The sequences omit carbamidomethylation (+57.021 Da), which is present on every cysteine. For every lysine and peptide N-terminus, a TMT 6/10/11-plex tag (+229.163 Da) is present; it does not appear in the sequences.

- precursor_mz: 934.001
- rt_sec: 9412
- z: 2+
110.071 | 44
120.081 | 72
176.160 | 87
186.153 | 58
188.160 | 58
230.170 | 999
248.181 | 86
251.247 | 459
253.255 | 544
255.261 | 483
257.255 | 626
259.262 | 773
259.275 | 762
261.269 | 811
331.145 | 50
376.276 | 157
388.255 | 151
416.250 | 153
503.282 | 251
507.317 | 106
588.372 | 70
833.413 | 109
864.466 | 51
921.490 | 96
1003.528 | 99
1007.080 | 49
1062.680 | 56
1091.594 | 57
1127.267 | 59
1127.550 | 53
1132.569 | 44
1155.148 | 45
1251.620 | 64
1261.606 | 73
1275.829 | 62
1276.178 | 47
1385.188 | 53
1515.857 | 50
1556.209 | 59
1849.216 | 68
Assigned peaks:
* 376.276 = y1+
* 507.317 = y2+
* 864.466 = y5+
* 921.490 = y6+
* 1091.594 = y8+
* 1251.620 = y9+
* 416.250 = b1+
* 503.282 = b2+
* 833.413 = b5+
* 1003.528 = b7+
* 1132.569 = b8+
* 1261.606 = b9+
* 388.255 = a1+
* 588.372 = a3+
* 230.170 = intact tag
Proposed peptide: WSICGLGEEVMK
Confidence: high
Next best: none
Modifications: only the fixed ones
Theoretical neutral mass: 1865.9785 Da
Intensity explained: 31%
Backbone bonds with an ion: 11 of 11
From protein: Protein kinase domain-containing protein, cytoplasmic (MGAL_10B068120, A0A8B6FWP9)

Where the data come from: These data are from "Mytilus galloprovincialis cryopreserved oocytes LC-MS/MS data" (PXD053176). Taxon: Mytilus galloprovincialis. Conditions of this sample: material: oocytes; multiplexed conditions: seawater control, DMSO 1.5 M, ethylene glycol 1.5 M, each cryoprotectant with flash freezing or monitored slow freezing; fraction: 6. Proteins were subjected to digestion with trypsin. Instrument for these spectra: LTQ Orbitrap Elite.